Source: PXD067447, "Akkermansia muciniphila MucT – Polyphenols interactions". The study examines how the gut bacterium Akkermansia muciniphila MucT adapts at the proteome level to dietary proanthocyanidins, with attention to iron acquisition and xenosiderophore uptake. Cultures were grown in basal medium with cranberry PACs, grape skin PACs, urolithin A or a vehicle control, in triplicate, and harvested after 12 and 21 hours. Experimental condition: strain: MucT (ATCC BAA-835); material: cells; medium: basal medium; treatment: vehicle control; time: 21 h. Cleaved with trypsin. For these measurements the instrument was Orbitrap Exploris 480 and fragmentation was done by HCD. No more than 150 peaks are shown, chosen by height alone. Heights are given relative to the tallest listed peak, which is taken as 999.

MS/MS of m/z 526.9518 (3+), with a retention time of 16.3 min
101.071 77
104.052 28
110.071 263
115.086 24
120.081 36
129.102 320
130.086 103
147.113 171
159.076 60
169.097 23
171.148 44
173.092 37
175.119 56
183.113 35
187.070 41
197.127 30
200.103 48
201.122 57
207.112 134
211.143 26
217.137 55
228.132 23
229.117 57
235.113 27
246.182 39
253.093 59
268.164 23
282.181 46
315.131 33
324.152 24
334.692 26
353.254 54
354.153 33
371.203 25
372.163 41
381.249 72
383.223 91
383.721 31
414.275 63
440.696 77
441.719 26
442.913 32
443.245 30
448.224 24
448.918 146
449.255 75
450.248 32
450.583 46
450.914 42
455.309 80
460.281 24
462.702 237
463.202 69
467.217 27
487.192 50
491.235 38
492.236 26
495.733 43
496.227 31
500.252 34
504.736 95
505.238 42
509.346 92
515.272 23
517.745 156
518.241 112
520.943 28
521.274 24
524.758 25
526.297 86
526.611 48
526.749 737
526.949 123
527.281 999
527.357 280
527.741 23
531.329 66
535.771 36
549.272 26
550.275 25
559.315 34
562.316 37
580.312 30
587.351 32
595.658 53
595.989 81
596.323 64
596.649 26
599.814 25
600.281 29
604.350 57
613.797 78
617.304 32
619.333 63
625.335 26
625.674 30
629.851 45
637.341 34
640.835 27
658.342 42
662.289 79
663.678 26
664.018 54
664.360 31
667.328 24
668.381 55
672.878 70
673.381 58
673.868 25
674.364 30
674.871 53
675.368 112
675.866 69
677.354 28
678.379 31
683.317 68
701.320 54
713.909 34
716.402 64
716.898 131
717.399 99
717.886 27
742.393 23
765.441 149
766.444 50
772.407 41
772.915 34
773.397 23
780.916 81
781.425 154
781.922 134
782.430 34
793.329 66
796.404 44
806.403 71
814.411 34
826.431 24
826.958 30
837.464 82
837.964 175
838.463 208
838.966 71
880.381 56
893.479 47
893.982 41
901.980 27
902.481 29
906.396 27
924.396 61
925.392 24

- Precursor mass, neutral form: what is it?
  Neutral mass = 3 × (m/z − 1.00728) = 1577.834 Da.

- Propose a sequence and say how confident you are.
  {"SFHDLTLPHANAKK": "secure, 99%"}

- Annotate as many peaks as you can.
    110.071 immonium H
  120.081 immonium F
  129.102 y1-H2O
  130.086 y1-NH3
  147.113 y1
  207.112 a2
  334.692 y6²⁺
  354.153 b3-H2O
  372.163 b3
  383.223 y7²⁺
  383.721 y7²⁺+i
  448.918 y12³⁺
  449.255 y12³⁺+i
  460.281 y4
  487.192 b4
  491.235 internal PHANA
  492.236 internal PHANA+i
  520.943 prec-H2O³⁺
  521.274 prec-H2O³⁺+i
  524.758 b9²⁺
  526.949 prec³⁺
  531.329 y5
  600.281 b5
  604.350 y11²⁺
  617.304 b11²⁺
  619.333 internal PHANAK
  668.381 y6
  672.878 y12²⁺
  673.381 y12²⁺+i
  683.317 b6-H2O
  701.320 b6
  765.441 y7
  766.444 y7+i
  796.404 b7-H2O
  814.411 b7